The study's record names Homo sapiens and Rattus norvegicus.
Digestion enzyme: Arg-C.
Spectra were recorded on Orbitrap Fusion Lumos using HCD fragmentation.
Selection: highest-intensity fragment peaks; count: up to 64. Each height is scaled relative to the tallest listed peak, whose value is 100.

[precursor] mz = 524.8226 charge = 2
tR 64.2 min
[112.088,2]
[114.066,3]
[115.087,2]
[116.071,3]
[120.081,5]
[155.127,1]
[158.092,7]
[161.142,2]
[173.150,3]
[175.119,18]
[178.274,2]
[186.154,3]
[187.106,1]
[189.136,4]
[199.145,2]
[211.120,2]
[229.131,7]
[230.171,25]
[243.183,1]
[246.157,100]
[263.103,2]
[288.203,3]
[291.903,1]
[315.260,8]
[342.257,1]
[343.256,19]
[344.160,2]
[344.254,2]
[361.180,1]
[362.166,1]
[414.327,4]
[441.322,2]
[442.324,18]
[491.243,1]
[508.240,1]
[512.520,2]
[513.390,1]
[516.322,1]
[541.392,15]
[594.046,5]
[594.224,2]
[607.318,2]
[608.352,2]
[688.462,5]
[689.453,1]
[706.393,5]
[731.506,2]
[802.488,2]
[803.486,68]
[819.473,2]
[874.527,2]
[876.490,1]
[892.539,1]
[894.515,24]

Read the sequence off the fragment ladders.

Precursor m/z 524.8226 at 2+ works out to 1047.631 Da neutral mass.

Take water plus a proton (19.018) as the start and read the y series from the C-terminus:
y1 175.119: +156.101 = R
y2 246.157: +71.038 = A
y3 361.180: +115.023 = D
y5 607.318: +246.138 = possibly F + V (order not shown)
y6 706.393: +99.075 = V
Delta mass, final y ion to intact peptide (MH+): 342.24 = L/I with the terminal +229.16

The b series goes from the N-terminus, and its starting value is a proton (1.007):
b1 343.256: +342.249 = L/I with the terminal +229.16
b2 442.324: +99.068 = V
b3 541.392: +99.068 = V
b4 688.462: +147.070 = F
b5 803.486: +115.024 = D
b6 874.527: +71.041 = A
(MH+ - H2O) less the final b ion: 156.10 = R

Peptide matched to the spectrum: (+229.16)-LVVFDAR, computed mass 1047.628 Da. The masses do not tell L from I, so that choice is not read from the ladders.

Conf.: 99%
Peak assignments:
y2+: 246.16
b5+: 803.49
intact tag: 230.17
b1+: 343.26
y1+: 175.12
b2+: 442.32
b3+: 541.39
a1+: 315.26
y1-NH3+: 158.09
y2-NH3+: 229.13
y6+: 706.39
imm(F): 120.08
b4+: 688.46
a2+: 414.33
internal-FD: 263.10
imm(R-NH3): 112.09
b6+: 874.53
y3-NH3+: 344.16
internal-VV: 199.15
y5+: 607.32
y3+: 361.18